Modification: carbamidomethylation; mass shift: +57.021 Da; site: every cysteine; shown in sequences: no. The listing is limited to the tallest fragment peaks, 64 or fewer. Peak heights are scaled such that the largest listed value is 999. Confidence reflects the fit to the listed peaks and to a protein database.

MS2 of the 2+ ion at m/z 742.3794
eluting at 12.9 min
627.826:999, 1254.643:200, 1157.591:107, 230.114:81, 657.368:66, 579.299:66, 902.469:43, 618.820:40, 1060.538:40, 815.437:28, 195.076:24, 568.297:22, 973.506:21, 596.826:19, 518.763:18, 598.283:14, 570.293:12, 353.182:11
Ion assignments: y6 (657.37); y8 +GT (815.44); y9 +S (902.47); y10 +A (973.51); y11 +S (1060.54); y12 +P (1157.59); y12(2+) (579.30); y13 +P (1254.64); y13(2+) (627.83); b2 +TQ (230.11); y12-18(2+) (570.29); y13-18(2+) (618.82); PPSA internal (353.18)
Top candidate: TQPPSASGTPGQRVT
Match probability: 0.99
Next best: none in contention
Modified residues: none
Calculated monoisotopic mass: 1482.7427 Da
Precursor mass error: +1.1 ppm
Measured neutral mass: 1482.744 Da
Cleavage: one end was not made by the enzyme

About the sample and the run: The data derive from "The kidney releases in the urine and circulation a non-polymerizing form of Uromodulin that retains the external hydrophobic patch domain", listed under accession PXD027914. Organism(s): Homo sapiens. The sample: method: Orbitrap Fusion Lumos, chymotrypsin digest, EThcD. The digestion used chymotrypsin. Peptide fragmentation: HCD.